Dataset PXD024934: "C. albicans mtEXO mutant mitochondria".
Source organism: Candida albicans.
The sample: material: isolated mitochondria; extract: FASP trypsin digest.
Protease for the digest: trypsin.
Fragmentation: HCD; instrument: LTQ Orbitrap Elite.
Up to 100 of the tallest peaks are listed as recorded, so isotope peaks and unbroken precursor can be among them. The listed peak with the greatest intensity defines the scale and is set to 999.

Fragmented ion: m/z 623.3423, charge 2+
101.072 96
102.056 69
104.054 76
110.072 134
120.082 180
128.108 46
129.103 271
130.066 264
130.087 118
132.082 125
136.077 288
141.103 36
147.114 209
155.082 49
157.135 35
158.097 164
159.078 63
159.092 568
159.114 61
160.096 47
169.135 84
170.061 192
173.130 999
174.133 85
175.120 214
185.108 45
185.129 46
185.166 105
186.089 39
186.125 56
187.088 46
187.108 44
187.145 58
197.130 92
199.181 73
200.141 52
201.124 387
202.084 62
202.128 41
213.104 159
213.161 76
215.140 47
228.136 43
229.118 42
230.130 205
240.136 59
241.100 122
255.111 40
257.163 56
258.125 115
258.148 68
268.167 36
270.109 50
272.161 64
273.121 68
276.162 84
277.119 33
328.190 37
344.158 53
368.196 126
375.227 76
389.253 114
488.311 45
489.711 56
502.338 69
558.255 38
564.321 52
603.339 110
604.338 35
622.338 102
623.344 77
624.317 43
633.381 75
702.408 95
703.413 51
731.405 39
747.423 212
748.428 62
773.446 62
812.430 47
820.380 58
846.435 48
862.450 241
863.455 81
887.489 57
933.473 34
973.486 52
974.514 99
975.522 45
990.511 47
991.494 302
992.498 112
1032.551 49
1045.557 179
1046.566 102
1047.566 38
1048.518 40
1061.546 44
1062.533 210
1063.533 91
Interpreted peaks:
- a2, 173.130
- b2, 201.124
- y1-H2O, 129.103
- y1, 147.114
- y10, 1045.557
- y1-NH3, 130.087
- y5, 603.339
- y10 isotope, 1046.566
- y9, 974.514
- y6, 702.408
- a2 isotope, 174.133
- precursor++, 623.344
- y3, 375.227
- immonium E, 102.056
- y2-H2O, 258.148
- int. ASN, 273.121
- b3, 272.161
- y7, 773.446
- y8, 887.489
- int. ASNA, 344.158
- y6 isotope, 703.413
- y4, 488.311
- y9 isotope, 975.522
- b2 isotope, 202.128
- int. ASN-H2O, 255.111
- y10 2nd isotope, 1047.566
- int. VDI, 328.190
- y5 isotope, 604.338
Match: SIASNAVDIVEK
ID confidence: 0.99
Error: +7.1 ppm; Explained intensity: 34%; Bonds covered: 9 of 11; Protein's organism: Candida albicans; Precursor neutral mass: 1244.670 Da